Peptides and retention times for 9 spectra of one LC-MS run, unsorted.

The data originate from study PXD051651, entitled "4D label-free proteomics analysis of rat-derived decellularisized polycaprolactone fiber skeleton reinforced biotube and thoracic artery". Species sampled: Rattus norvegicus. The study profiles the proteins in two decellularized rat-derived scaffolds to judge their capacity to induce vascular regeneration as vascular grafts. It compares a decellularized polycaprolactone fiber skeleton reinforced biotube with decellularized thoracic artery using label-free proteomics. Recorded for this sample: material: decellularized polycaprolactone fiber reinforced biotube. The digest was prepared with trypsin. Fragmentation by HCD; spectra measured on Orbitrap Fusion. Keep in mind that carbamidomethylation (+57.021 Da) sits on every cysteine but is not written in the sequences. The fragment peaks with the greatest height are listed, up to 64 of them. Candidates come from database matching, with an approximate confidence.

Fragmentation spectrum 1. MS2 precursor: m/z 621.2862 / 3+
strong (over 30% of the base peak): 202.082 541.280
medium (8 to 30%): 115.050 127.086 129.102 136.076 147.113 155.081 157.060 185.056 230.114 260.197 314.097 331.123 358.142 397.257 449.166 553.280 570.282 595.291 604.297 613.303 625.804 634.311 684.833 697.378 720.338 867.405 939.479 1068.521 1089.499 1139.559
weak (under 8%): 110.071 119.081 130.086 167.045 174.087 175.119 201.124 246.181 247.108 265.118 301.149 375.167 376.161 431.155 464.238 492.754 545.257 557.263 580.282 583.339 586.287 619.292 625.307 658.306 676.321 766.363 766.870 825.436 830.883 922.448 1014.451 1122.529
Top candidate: SNEYTQAENQNWHLK - confident, 99%
Assignments: immonium H = 110.071; y1-H2O = 129.102; y1-NH3 = 130.086; immonium Y = 136.076; y1 = 147.113; a2 = 174.087; b2-NH3 = 185.056; b2 = 202.082; internal-TQ = 230.114; internal-YT-H2O = 247.108; y2 = 260.197; internal-YT = 265.118; internal-TQA = 301.149; b3-NH3 = 314.097; b3 = 331.123; y3 = 397.257; y9²⁺ = 570.282; y4 = 583.339; y10-H2O²⁺ = 625.307; y10-NH3²⁺ = 625.804; y10²⁺ = 634.311; y11-NH3²⁺ = 676.321; y11²⁺ = 684.833; y5 = 697.378; y12²⁺ = 766.363; y12²⁺ isotope = 766.870; y6 = 825.436; y13²⁺ = 830.883; y7-NH3 = 922.448; y7 = 939.479; y8 = 1068.521; y9-NH3 = 1122.529; y9 = 1139.559
Eluted at 26.9 min

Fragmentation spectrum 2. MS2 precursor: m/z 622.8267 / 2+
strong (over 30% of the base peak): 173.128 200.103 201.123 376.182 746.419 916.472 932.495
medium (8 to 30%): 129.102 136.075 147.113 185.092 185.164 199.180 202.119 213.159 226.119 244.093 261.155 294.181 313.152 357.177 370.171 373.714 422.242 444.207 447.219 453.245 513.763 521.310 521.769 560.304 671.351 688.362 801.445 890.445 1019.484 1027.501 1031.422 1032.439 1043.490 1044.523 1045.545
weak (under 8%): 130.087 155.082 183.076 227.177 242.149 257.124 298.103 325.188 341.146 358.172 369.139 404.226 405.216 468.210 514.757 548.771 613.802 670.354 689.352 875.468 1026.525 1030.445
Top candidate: SLQDLQLAN(+0.98)NK - probable, 90% or SLQDLQLANN(+0.98)K - unlikely, 5%
The site of the modification is ambiguous.
Assignments (first sequence): y1-H2O = 129.102; y1-NH3 = 130.087; y1 = 147.113; a2 = 173.128; b2 = 201.123; internal-LQ = 242.149; internal-QD = 244.093; y2 = 261.155; internal-LQD = 357.177; y3-H2O = 358.172; y3 = 376.182; b4 = 444.207; y4 = 447.219; y9-H2O²⁺ = 513.763; y5 = 560.304; y6 = 688.362; y7 = 801.445; y8 = 916.472; y9-H2O = 1026.525; y9-NH3 = 1027.501; y9 = 1044.523
Eluted at 38.2 min

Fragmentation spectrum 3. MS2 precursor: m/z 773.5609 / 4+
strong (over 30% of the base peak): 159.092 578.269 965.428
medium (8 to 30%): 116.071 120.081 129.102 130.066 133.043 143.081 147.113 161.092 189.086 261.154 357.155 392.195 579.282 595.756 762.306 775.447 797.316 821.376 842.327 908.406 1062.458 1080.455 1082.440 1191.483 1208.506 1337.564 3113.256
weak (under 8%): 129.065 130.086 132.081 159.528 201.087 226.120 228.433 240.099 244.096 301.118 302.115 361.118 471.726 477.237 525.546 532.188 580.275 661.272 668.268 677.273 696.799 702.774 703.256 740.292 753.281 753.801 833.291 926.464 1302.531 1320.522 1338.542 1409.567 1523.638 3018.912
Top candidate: STWDNDNDKFEGNCAEQDGSGWWMNK - confident, 99%
Assignments: immonium F = 120.081; y1-H2O = 129.102; y1-NH3 = 130.086; immonium C(cam) = 133.043; y1 = 147.113; immonium W = 159.092; a2 = 161.092; b2 = 189.086; internal-AE = 201.087; y2 = 261.154; internal-WD = 302.115; b3-H2O = 357.155; internal-CAE = 361.118; y3 = 392.195; y4 = 578.269; y10-H2O²⁺ = 595.756; b11-NH3²⁺ = 668.268; b13-NH3²⁺ = 753.801; b13²⁺ = 762.306; y6 = 821.376; b7 = 833.291; b14²⁺ = 842.327; y7 = 908.406; y8 = 965.428; y9-H2O = 1062.458; y9 = 1080.455; y10-NH3 = 1191.483; y10 = 1208.506; y11-NH3 = 1320.522; y11 = 1337.564; b12 = 1409.567
Eluted at 59.5 min

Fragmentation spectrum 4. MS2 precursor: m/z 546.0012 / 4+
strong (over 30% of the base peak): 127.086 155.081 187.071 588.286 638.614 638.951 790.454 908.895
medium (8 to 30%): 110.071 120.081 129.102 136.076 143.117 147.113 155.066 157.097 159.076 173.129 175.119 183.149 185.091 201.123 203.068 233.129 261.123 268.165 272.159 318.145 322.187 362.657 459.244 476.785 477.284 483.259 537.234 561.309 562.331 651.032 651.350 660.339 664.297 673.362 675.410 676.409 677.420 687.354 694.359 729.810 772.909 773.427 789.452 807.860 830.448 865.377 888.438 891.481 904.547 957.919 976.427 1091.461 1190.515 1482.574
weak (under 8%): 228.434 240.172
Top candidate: GPLPSN(+0.98)GVMHVDECVEFHR - confident, 98%
Assignments: immonium H = 110.071; immonium F = 120.081; a2 = 127.086; internal-GV-CO = 129.102; b2 = 155.081; internal-GV = 157.097; y1 = 175.119; internal-PS = 185.091; internal-SN(+0.98) = 203.068; a3 = 240.172; b3 = 268.165; y3 = 459.244; y8-H2O²⁺ = 537.234; y4 = 588.286; y16³⁺ = 638.614; y16³⁺ isotope = 638.951; y10²⁺ = 664.297; y5 = 687.354; y11²⁺ = 729.810; y13²⁺ = 807.860; y14²⁺ = 865.377; y15²⁺ = 908.895; y7 = 976.427; y8 = 1091.461; y9 = 1190.515
Eluted at 55.2 min

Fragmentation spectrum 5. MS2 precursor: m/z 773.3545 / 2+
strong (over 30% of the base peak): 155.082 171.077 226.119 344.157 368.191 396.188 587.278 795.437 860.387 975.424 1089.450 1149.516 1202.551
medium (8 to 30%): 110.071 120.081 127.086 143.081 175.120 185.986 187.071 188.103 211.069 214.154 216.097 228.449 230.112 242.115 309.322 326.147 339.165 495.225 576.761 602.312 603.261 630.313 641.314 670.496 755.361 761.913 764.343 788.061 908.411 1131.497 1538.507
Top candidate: NTQINN(+0.98)SWGPEER - probable, 90%
Assignments: y1 = 175.120; a2 = 188.103; b2 = 216.097; b3-H2O = 326.147; b3 = 344.157; y5 = 587.278; y6-H2O = 755.361; parent-H2O²⁺ = 764.343; y7 = 860.387; y8 = 975.424; y9 = 1089.450; y10 = 1202.551
Eluted at 25.9 min

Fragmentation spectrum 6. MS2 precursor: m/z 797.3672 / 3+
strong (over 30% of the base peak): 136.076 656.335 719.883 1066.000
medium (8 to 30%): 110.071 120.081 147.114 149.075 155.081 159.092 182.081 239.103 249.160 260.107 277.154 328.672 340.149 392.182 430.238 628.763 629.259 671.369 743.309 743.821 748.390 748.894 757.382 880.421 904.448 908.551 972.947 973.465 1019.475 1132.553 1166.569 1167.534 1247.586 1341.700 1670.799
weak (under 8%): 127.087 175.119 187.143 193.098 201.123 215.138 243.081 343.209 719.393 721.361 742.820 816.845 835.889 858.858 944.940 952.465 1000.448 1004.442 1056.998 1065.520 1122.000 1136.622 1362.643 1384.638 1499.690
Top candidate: MQWGQFIDHDLDFTPESPAR - confident, 99%
Assignments: immonium H = 110.071; immonium F = 120.081; immonium W = 159.092; y1 = 175.119; b2-NH3 = 243.081; b2 = 260.107; y6²⁺ = 328.672; y3 = 343.209; y4 = 430.238; y6 = 656.335; b12²⁺ = 743.821; y7 = 757.382; y15²⁺ = 880.421; y8 = 904.448; y17²⁺ = 972.947; y9 = 1019.475; y18-H2O²⁺ = 1056.998; y18²⁺ = 1066.000; y10 = 1132.553; y11 = 1247.586; y12 = 1384.638; y13 = 1499.690
Eluted at 80.8 min

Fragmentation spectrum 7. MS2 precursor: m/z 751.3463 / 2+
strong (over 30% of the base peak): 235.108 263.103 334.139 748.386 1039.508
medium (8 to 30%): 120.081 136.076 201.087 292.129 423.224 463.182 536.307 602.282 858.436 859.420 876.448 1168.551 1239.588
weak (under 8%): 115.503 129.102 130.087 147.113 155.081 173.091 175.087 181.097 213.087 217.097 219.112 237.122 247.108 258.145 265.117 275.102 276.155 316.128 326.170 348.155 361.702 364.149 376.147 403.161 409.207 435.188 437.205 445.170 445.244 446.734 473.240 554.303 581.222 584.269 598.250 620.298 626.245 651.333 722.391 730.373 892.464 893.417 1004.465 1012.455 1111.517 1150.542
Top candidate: DFAEYQPDLFEK - confident, 99%
Assignments: immonium F = 120.081; y1-H2O = 129.102; y1-NH3 = 130.087; immonium Y = 136.076; y1 = 147.113; internal-AE-CO = 173.091; internal-AE = 201.087; internal-PD = 213.087; internal-FA = 219.112; a2 = 235.108; y2-H2O = 258.145; b2 = 263.103; y2 = 276.155; internal-YQ = 292.129; b3-H2O = 316.128; internal-PDL = 326.170; b3 = 334.139; internal-FAE = 348.155; internal-AEY = 364.149; y3 = 423.224; a4 = 435.188; b4-H2O = 445.170; b4 = 463.182; internal-PDLF = 473.240; y4 = 536.307; a5 = 598.250; internal-PDLFE = 602.282; y10²⁺ = 620.298; b5 = 626.245; y5 = 651.333; y6-H2O = 730.373; y6 = 748.386; y7-H2O = 858.436; y7-NH3 = 859.420; y7 = 876.448; y8 = 1039.508; y9-H2O = 1150.542; y9 = 1168.551; y10 = 1239.588
Eluted at 69.1 min

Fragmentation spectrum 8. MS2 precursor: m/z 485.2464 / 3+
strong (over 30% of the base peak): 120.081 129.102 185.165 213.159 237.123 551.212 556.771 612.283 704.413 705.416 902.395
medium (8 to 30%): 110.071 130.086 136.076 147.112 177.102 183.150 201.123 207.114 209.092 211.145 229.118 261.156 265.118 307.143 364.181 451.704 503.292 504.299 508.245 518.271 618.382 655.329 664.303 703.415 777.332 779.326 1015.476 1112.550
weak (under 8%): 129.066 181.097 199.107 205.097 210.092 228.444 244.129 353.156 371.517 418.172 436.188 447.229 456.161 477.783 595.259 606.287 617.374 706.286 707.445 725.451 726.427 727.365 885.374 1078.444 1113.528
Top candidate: LVEPISCHAWNK - confident, 99%
Assignments: immonium H = 110.071; y1-H2O = 129.102; y1-NH3 = 130.086; y1 = 147.112; a2 = 185.165; b2 = 213.159; y2-NH3 = 244.129; y2 = 261.156; y9³⁺ = 371.517; y3 = 447.229; y7²⁺ = 451.704; y8²⁺ = 508.245; y4 = 518.271; y9²⁺ = 556.771; y10-H2O²⁺ = 612.283; y5 = 655.329; parent²⁺ = 727.365; y7-NH3 = 885.374; y7 = 902.395; y8 = 1015.476
Eluted at 32.3 min

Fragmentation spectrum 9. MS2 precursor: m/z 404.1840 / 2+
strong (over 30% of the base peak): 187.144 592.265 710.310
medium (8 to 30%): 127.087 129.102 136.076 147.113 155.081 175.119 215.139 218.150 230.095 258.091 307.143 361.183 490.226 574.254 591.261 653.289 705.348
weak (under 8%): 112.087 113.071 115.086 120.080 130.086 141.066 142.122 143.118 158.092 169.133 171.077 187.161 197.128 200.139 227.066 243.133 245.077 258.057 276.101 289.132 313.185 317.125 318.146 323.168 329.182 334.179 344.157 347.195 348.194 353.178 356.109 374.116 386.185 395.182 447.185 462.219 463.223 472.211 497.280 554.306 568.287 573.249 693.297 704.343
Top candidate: PGYEGER - confident, 98%
Assignments: immonium R-NH3 = 112.087; a2 = 127.087; immonium Y = 136.076; b2 = 155.081; y1-NH3 = 158.092; y1 = 175.119; b3 = 318.146; y3-NH3 = 344.157; y3 = 361.183; parent-H2O²⁺ = 395.182; b4 = 447.185; y4-H2O = 472.211; y4 = 490.226; y5 = 653.289; y6 = 710.310
Eluted at 6.5 min